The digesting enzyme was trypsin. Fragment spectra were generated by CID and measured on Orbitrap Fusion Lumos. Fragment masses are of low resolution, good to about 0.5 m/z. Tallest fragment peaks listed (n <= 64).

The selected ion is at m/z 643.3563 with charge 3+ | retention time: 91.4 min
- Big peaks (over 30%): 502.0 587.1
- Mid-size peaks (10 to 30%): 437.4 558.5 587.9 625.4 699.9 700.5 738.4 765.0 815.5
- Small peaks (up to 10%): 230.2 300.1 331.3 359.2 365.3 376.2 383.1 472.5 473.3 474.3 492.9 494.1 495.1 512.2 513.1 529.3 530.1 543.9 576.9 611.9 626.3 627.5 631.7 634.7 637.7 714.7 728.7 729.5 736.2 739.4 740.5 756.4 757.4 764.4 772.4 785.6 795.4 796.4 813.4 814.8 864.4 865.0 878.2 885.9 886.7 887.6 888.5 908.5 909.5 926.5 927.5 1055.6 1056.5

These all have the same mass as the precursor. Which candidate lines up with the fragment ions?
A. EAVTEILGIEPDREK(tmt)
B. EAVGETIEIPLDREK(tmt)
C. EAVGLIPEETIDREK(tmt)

A, which is EAVTEILGIEPDREK(tmt). b and y ion matches: 16 for A, 8 for B and 6 for C.

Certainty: 0.99
Peak labels: y3++ +REK(tmt) 331.3 | y5++ +PD 437.4 | y6++ +E 502.0 | y7++ +I 558.5 | y8++ +G 587.1 | y10++ +IL 699.9 | y11++ +E 764.4 | y12++ +T 814.8 | y13++ +V 864.4 | b5+ 530.1 | b7+ +IL 756.4 | b8+ +G 813.4 | b9+ +I 926.5 | b10+ +E 1055.6 | b4-H2O+ 383.1 | b5-H2O+ 512.2 | b7-H2O+ 738.4 | b9-H2O+ 908.5 | b6-H2O+ or b12-H2O++ 625.4 | b7-H2O+ 13C 739.4